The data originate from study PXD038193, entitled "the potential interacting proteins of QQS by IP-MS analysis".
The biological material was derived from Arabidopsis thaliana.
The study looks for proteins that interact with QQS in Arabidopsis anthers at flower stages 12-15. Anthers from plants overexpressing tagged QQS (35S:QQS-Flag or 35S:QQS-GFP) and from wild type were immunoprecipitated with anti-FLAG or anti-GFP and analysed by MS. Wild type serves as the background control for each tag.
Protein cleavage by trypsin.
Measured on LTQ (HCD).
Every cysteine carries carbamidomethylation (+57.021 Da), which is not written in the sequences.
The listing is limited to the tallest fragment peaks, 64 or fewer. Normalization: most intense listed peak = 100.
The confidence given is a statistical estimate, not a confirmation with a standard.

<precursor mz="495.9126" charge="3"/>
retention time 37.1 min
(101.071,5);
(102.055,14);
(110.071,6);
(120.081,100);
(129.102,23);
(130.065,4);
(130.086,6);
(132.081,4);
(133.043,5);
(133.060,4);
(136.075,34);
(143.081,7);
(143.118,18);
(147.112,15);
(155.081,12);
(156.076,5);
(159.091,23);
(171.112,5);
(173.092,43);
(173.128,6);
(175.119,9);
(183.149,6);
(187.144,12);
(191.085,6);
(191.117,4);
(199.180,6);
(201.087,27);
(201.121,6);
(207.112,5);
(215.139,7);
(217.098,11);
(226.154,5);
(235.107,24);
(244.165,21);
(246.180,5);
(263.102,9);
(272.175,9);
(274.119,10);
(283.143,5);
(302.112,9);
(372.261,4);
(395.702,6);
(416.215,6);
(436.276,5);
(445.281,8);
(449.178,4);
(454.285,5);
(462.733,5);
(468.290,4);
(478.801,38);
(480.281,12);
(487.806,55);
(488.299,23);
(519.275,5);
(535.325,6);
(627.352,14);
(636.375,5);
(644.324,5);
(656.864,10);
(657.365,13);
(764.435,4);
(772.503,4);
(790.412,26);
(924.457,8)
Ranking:
1. FDWLCQTYKPK - 99%
Modified residues: only the fixed ones
Elemental formula: C70H100N16O18S
Calculated monoisotopic mass: 1484.7122 Da
Precursor error: +2.5 ppm
Share of listed intensity explained: 38%
Protein match: Obg-like ATPase 1 (YchF1, Q9SA73)
Taxon: Arabidopsis thaliana
Neutral mass: 1484.716 Da
Order taken from the database: F1-D2
Peak annotations: 147.11 is y1, 244.17 is y2, 372.26 is y3, 535.33 is y4, 636.38 is y5, 764.44 is y6, 924.46 is y7, 462.73 is y7 2+, 519.28 is y8 2+, 263.10 is b2, 449.18 is b3, 129.10 is y1-H2O, 130.09 is y1-NH3, 226.15 is y2-H2O, 235.11 is a2, 101.07 is Q immonium, 120.08 is F immonium, 133.04 is C(cam) immonium, 136.08 is Y immonium, 159.09 is W immonium